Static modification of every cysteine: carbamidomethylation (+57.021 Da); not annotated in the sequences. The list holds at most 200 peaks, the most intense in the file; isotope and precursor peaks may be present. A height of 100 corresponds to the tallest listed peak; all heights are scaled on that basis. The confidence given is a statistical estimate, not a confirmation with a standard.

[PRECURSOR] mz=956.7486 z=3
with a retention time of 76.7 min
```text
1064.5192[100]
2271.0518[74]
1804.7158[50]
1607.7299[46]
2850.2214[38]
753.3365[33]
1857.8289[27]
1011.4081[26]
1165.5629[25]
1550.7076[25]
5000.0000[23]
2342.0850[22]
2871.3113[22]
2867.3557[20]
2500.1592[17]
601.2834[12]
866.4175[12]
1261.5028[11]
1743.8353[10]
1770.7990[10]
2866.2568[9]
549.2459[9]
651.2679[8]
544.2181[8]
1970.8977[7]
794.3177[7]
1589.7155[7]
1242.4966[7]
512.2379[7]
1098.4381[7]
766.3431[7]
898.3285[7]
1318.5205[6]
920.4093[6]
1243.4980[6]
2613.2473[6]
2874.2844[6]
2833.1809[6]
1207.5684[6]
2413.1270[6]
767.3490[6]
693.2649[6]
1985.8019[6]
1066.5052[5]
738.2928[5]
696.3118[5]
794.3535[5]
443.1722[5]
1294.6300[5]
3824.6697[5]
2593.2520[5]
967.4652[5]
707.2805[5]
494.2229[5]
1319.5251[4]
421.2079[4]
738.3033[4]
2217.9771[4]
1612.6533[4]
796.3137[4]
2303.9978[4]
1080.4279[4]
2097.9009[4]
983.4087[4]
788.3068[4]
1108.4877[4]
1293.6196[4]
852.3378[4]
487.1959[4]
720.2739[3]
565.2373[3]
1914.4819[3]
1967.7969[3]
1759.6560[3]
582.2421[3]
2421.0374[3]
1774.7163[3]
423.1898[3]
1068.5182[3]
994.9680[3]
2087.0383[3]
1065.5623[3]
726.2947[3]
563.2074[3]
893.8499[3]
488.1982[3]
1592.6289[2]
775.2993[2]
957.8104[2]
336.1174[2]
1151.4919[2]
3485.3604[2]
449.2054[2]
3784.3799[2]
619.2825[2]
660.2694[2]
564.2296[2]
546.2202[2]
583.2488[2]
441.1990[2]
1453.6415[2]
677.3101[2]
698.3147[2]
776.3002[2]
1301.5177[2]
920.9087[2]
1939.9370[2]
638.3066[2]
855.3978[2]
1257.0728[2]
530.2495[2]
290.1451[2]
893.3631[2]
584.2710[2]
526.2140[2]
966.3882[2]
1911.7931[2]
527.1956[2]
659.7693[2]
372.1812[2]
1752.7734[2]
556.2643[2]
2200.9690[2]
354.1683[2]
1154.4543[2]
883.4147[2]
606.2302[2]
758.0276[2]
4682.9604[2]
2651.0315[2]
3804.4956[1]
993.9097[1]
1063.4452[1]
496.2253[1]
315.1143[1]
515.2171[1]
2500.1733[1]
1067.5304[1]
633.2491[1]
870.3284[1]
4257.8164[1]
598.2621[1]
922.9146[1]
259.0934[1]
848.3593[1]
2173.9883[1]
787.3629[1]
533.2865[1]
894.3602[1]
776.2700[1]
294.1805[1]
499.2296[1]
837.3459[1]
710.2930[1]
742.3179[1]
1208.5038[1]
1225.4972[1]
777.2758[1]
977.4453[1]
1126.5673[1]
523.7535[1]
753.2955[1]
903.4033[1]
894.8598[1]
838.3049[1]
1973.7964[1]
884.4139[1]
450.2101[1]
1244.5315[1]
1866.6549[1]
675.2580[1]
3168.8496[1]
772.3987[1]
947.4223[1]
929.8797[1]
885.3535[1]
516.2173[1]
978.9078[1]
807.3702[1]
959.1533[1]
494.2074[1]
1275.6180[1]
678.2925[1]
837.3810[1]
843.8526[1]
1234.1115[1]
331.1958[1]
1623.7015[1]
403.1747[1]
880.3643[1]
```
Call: YGDLDSSCISYGPCQTPTLGFCVDR (confidence 99%)
Precursor error: +1.4 ppm; Explained intensity: 48%; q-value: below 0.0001; Precursor neutral mass: 2867.224 Da
Labelled peaks:
290.1451 y2
315.1143 internal GPC
336.1174 b3
372.1812 y3-17
421.2079 a4
443.1722 internal GPCQ
449.2054 b4
450.2101 b4 M+1
487.1959 internal PCQT
523.7535 y9-18^2
546.2202 b5-18
549.2459 y4
564.2296 b5
633.2491 b6-18
638.3066 y11-18^2
651.2679 b6
678.2925 y5-18
696.3118 y5
720.2739 b7-18
738.2928 b7
753.3365 y6
866.4175 y7
870.3284 a8
898.3285 b8
920.4093 y16-18^2
920.9087 y16-18^2 M+1
967.4652 y8
977.4453 y17-17^2
983.4087 a9
1011.4081 b9
1064.5192 y9
1080.4279 b10-18
1098.4381 b10
1165.5629 y10
1261.5028 b11
1275.6180 y11-18
1293.6196 y11
1294.6300 y11 M+1
1318.5205 b12
1319.5251 b12 M+1
1453.6415 y12
1550.7076 y13
1589.7155 y14-18
1607.7299 y14
1752.7734 y15-18
1770.7990 y15
1804.7158 b16
1857.8289 y16
1970.8977 y17
1985.8019 b18-17
2097.9009 b19-18
2200.9690 y19-17
2217.9771 y19

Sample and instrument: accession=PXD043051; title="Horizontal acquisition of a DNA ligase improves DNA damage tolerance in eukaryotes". Source species: Adineta vaga. Bdelloid rotifer Adineta vaga was exposed to X-ray radiation and its soluble proteome was compared with non-irradiated animals at several times after irradiation. The aim was to find proteins induced by ionizing radiation, such as a horizontally acquired DNA ligase. Experimental condition: material: whole animal soluble protein extract. The digest was prepared with trypsin. MS/MS acquired on timsTOF Pro.